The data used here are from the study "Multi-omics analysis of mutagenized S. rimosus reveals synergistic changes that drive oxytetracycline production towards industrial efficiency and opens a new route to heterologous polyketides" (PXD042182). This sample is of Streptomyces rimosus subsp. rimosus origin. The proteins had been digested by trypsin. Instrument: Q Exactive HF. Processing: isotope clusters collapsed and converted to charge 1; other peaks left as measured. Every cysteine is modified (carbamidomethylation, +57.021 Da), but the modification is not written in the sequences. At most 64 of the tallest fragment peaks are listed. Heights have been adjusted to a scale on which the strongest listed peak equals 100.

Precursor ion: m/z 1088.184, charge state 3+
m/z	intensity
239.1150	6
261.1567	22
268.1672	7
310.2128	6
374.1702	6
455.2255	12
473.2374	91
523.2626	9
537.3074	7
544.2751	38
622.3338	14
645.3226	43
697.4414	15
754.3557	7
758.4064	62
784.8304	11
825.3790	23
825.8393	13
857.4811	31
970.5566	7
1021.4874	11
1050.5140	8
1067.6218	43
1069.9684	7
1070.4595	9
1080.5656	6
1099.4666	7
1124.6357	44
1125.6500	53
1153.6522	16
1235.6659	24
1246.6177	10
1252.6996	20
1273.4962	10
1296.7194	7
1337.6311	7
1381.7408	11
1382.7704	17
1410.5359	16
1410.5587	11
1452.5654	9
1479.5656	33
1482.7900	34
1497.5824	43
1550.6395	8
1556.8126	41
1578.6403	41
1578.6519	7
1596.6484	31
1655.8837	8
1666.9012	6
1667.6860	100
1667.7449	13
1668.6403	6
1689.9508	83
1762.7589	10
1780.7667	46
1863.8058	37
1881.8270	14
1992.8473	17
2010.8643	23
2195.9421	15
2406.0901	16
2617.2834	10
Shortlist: {"SNDGSWSSHWEHSVALTEQGPLVLTAPDGGK": "near certain, 99%"}
Calculated mass: 3261.5327 Da; Matched intensity: 69%; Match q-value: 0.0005; Protein match: Methionine aminopeptidase (map-1, A0ABY3Z3L7); Position in protein: 232-262; Stretches of unproven order: S1-E11, P27-D28, G29-K31
Peak assignments: 1667.6860 = b(15); 473.2374 = y(5); 758.4064 = y(8); 1780.7667 = b(16); 1124.6357 = y(12); 645.3226 = y(7); 1067.6218 = y(11); 1497.5824 = b(13); 1578.6403 = b(14)-H2O; 544.2751 = y(6); 1863.8058 = b(17)-H2O; 1482.7900 = y(15); 1479.5656 = b(13)-H2O; 1596.6484 = b(14); 857.4811 = y(9); 1235.6659 = y(13)-NH3; 2010.8643 = b(18); 261.1567 = y(3); 1252.6996 = y(13); 1992.8473 = b(18)-H2O; 1410.5359 = b(12); 2406.0901 = b(22); 2195.9421 = b(20); 1881.8270 = b(17); 825.8393 = b(15)-NH3^2; 455.2255 = y(5)-H2O; 1381.7408 = y(14); 1762.7589 = b(16)-H2O; 1273.4962 = b(11); 970.5566 = y(10); 268.1672 = internal GPL; 1069.9684 = b(19)^2; 310.2128 = internal PLV; 1666.9012 = y(17)